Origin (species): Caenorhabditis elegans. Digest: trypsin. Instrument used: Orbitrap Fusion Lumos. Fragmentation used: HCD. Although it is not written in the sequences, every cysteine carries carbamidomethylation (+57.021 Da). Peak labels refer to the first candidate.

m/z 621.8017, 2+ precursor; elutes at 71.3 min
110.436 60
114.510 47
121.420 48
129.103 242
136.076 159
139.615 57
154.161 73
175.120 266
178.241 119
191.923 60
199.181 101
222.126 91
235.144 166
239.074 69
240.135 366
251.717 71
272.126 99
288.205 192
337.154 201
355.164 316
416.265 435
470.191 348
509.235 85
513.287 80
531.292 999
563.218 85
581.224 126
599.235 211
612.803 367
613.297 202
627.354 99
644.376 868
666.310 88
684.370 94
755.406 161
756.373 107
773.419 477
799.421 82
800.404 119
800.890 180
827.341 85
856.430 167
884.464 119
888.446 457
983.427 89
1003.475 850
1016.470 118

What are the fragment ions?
[(175.120, "y1"), (222.126, "b2-H2O"), (240.135, "b2"), (288.205, "y2"), (337.154, "b3-H2O"), (355.164, "b3"), (416.265, "y3"), (470.191, "b4"), (531.292, "y4"), (581.224, "b5-H2O"), (599.235, "b5"), (612.803, "prec-H2O++"), (613.297, "prec-NH3++"), (627.354, "y5-NH3"), (644.376, "y5"), (755.406, "y6-H2O"), (773.419, "y6"), (827.341, "b7"), (888.446, "y7"), (1003.475, "y8")]

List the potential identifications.
(pyro)-QKDDEIDQLR - 99%

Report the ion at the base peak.
The peak at m/z 531.292 belongs to y4, i.e. the last 4 residues (DQLR), charge 1+.

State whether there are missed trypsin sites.
1 altogether: after K2.

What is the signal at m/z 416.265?
The ion y3 gives the peak at m/z 416.265; it corresponds to the last 3 residues (QLR), charge 1+.

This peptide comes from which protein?
Non-muscle myosin heavy chain II (nmy-2, Q22869), residues 6 to 15.